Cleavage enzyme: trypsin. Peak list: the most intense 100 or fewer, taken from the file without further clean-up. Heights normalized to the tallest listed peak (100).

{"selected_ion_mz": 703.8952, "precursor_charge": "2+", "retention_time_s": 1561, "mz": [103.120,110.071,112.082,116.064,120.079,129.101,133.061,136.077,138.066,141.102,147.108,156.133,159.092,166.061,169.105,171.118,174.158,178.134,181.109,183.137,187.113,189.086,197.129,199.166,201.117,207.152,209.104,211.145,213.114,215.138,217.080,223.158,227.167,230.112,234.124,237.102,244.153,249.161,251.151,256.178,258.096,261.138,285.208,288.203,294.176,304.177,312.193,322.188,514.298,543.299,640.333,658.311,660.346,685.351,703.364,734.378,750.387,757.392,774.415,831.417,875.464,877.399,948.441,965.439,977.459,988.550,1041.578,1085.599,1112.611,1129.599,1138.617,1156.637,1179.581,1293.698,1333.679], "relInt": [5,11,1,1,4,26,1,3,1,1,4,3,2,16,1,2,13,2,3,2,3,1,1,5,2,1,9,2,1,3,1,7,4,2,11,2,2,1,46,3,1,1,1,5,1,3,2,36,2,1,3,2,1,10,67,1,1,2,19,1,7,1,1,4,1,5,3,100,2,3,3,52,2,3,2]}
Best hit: IHAPLTPYPELR - near certain
PTMs: none
Formula: C66H103N17O17
Calculated monoisotopic mass: 1405.7718 Da
Assignments: y(2)+ at 288.203 | y(4)+ at 514.298 | y(6)+ at 774.415 | y(7)+ at 875.464 | y(8)+ at 988.550 | y(9)+ at 1085.599 | y(9)++ at 543.299 | y(10)+ at 1156.637 | y(11)+ at 1293.698 | b(2)+ at 251.151 | b(3)+ at 322.188 | y(6)-NH3+ at 757.392 | y(10)-H2O+ at 1138.617 | b(3)-H2O+ at 304.177 | a(2)+ at 223.158 | internal-HA-CO at 181.109 | internal-LT-H2O at 197.129 | internal-HA at 209.104 | internal-PL at 211.145 | internal-LT at 215.138 | internal-PLT at 312.193 | immonium H at 110.071 | immonium Y at 136.077